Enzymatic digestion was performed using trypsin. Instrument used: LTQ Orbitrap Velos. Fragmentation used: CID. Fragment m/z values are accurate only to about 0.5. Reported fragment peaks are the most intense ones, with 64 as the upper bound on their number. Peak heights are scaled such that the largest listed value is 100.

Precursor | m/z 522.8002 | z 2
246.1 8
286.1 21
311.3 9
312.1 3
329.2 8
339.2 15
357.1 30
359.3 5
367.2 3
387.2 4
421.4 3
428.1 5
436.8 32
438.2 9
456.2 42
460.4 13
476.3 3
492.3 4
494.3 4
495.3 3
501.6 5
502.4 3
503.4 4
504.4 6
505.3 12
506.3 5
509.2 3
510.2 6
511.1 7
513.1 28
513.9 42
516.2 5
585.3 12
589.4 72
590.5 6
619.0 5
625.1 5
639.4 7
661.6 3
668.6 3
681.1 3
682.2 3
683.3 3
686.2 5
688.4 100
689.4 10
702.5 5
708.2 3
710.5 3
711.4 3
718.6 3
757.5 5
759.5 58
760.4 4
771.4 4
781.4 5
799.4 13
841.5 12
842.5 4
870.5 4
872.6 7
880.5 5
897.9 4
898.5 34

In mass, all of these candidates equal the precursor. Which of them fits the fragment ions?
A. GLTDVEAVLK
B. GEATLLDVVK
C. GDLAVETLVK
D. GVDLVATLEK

Pick C, GDLAVETLVK. Ion types: b and y; matched: 6 for A, 8 for B, 16 for C and 3 for D.

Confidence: very high, 99%
Annotation: [(246.1, "y2"), (359.3, "y3"), (460.4, "y4"), (589.4, "y5"), (688.4, "y6"), (759.5, "y7"), (872.6, "y8"), (436.8, "y8(2+)"), (286.1, "b3"), (357.1, "b4"), (456.2, "b5"), (585.3, "b6"), (686.2, "b7"), (799.4, "b8"), (898.5, "b9"), (339.2, "b4-H2O"), (438.2, "b5-H2O"), (781.4, "b8-H2O"), (880.5, "b9-H2O"), (329.2, "a4"), (870.5, "a9"), (513.9, "precursor-H2O(2+)"), (590.5, "y5+i"), (689.4, "y6+i"), (760.4, "y7+i")]